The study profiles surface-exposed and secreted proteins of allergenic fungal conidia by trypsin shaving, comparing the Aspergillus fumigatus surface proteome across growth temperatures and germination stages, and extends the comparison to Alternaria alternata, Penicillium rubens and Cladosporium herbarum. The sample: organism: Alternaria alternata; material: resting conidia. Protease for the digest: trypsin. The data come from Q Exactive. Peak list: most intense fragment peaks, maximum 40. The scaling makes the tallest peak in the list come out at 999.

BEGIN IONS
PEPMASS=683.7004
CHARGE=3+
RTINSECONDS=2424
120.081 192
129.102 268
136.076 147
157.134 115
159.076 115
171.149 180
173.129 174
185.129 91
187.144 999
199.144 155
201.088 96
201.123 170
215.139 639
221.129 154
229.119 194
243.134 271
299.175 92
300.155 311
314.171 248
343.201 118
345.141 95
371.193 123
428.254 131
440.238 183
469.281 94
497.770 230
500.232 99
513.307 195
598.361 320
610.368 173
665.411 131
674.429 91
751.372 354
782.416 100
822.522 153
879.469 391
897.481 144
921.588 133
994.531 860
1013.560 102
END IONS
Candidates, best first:
1. TLLEAIDAIDPPSRPTDKP: tentative, 60%
Neutral mass: 2048.079 Da
Marked peaks:
897.481 y8
994.531 y9
497.770 y9^2
215.139 b2
782.416 y7-H2O
879.469 y8-H2O
440.238 y8-H2O^2
187.144 a2
157.134 int AI-CO
185.129 int AI
201.088 int EA
201.123 int ID-CO
229.119 int ID
243.134 int LE
300.155 int AID
314.171 int LEA
371.193 int AIDA